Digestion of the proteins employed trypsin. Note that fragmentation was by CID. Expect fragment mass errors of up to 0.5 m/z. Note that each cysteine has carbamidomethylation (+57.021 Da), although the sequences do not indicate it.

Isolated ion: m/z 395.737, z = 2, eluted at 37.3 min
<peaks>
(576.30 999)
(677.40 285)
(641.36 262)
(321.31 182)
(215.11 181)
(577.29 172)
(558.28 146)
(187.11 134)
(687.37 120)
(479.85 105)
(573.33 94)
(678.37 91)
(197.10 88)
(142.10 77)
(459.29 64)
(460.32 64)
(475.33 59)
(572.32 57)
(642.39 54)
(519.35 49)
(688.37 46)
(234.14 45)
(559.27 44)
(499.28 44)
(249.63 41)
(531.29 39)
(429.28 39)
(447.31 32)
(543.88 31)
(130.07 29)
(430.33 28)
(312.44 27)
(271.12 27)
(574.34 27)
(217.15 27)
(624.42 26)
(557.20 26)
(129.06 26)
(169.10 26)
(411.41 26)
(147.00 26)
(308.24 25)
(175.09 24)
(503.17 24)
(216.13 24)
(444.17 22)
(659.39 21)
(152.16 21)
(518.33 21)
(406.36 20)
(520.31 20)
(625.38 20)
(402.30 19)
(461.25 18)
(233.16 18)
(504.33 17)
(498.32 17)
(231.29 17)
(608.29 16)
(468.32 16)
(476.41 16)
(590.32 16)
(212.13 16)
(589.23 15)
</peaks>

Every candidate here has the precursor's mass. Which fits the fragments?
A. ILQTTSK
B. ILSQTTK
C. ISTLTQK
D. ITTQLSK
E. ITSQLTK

D, sequence ITTQLSK. Matching b and y ions: 4 for A, 2 for B, 3 for C, 8 for D and 5 for E.

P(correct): 99%
Peak annotations: 129.06 (y1-H2O) | 130.07 (y1-NH3) | 187.11 (a2) | 197.10 (b2-H2O) | 215.11 (b2) | 217.15 (y2-NH3) | 234.14 (y2) | 444.17 (b4) | 475.33 (y4) | 476.41 (y4 isotope) | 558.28 (y5-H2O) | 576.30 (y5) | 577.29 (y5 isotope) | 659.39 (y6-H2O) | 677.40 (y6) | 678.37 (y6 isotope)